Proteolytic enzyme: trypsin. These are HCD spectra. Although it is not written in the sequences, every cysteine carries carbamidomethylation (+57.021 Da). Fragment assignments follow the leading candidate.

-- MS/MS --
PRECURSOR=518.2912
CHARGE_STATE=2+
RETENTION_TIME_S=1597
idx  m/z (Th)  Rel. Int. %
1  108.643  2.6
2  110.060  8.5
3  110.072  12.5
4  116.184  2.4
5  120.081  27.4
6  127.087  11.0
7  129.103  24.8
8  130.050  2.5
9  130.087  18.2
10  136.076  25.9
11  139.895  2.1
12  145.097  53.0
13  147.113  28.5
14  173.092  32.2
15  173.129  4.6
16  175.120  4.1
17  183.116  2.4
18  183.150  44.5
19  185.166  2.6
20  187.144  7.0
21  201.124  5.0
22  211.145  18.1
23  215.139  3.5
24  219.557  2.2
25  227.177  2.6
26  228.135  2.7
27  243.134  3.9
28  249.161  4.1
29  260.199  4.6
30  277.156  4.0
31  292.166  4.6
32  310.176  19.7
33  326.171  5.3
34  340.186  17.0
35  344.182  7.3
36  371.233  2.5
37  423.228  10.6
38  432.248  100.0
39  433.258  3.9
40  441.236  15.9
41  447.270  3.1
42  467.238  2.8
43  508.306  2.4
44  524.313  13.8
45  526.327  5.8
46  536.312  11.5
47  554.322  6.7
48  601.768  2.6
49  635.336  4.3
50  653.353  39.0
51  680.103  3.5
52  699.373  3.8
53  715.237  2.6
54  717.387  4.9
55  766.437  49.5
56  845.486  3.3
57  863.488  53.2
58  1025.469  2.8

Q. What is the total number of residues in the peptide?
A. Number of residues: 9.

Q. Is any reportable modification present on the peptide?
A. Nope.

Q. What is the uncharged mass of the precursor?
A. 1034.568 Da, found by subtracting 1.00728 from the m/z and multiplying the difference by 2.

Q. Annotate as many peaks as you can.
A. 147.113 = y1, 310.176 = y2, 524.313 = y4, 653.353 = y5, 766.437 = y6, 863.488 = y7, 432.248 = y7(2+), 173.092 = b2, 129.103 = y1-18, 130.087 = y1-17, 292.166 = y2-18, 635.336 = y5-18, 845.486 = y7-18, 145.097 = a2, 183.150 = internal-PL-28, 187.144 = internal-TI-28, 211.145 = internal-PL, 215.139 = internal-TI, 243.134 = internal-LE, 249.161 = internal-IY-28, 277.156 = internal-IY, 326.171 = internal-LET-18, 340.186 = internal-PLE, 344.182 = internal-LET, 441.236 = internal-TPLE, 554.322 = internal-PLETI, 717.387 = internal-PLETIY, 136.076 = imm Y

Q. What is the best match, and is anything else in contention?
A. ATPLETIYK [high, 99%]